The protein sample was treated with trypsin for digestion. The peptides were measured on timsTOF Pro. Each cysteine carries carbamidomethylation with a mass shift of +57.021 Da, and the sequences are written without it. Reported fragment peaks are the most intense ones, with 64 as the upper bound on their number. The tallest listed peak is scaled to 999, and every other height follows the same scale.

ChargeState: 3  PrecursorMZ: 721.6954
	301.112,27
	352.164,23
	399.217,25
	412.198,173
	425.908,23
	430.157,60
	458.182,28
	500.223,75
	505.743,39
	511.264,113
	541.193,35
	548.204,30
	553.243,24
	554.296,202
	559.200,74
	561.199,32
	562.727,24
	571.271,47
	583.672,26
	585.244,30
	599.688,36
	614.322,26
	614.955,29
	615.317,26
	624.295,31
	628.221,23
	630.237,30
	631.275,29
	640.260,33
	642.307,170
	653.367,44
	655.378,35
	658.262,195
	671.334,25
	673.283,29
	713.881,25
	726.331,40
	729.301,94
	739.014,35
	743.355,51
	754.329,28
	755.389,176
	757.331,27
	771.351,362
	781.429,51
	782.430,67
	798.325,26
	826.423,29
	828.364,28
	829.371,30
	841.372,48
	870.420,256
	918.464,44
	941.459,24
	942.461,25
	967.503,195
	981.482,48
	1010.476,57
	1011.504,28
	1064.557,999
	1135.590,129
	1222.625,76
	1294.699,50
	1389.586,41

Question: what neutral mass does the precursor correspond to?
The value is 2162.064 Da, the product of (m/z − 1.00728) and 3.

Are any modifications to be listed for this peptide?
No.

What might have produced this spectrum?
IVGGDEAEVASAPWQVMLYK
Estimated probability: 0.99

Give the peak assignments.
554.296  y4
653.367  y5 +V
781.429  y6 +Q
967.503  y7 +W
1064.557  y8 +P
1135.590  y9 +A
1222.625  y10 +S
571.271  b6
642.307  b7 +A
771.351  b8 +E
870.420  b9 +V
941.459  b10 +A
624.295  b7-18
1010.476  b11-18
743.355  a8
412.198  internal PWQ
511.264  internal PWQV
755.389  internal PWQVML
942.461  b10 13C

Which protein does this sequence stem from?
Prothrombin (f2, A0A6P6PRM9, Carassius auratus), residues 361 to 380.